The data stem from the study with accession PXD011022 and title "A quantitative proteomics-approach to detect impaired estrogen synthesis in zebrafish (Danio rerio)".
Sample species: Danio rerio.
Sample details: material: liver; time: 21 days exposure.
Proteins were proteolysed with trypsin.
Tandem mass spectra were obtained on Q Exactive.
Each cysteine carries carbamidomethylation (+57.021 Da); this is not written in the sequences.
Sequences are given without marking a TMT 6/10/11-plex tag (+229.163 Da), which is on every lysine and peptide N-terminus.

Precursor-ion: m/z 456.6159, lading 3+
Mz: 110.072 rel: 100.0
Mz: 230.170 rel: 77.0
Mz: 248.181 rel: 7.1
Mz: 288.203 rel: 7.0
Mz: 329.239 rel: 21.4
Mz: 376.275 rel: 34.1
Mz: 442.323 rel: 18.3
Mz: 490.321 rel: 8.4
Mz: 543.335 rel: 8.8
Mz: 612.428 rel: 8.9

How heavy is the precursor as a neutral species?
Computed: 1366.826 Da. Method: (m/z − 1.00728) × 3.

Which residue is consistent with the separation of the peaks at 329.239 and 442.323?
The peaks are 113.084 apart, matching leucine or isoleucine (L/I) with residue mass 113.084.

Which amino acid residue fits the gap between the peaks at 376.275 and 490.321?
That is a gap of 114.046, so it matches asparagine (N) (residue mass 114.043).

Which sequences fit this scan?
VILGEHNK
Chance of being right: 0.99

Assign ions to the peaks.
- imm(H), 110.072
- cleaved tag, 230.170
- b1, 329.239
- y1, 376.275
- b2, 442.323
- y2, 490.321
- b4, 612.428

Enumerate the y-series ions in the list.
y1 and y2.

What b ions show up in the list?
b1, b2 and b4.

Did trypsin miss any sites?
It has none.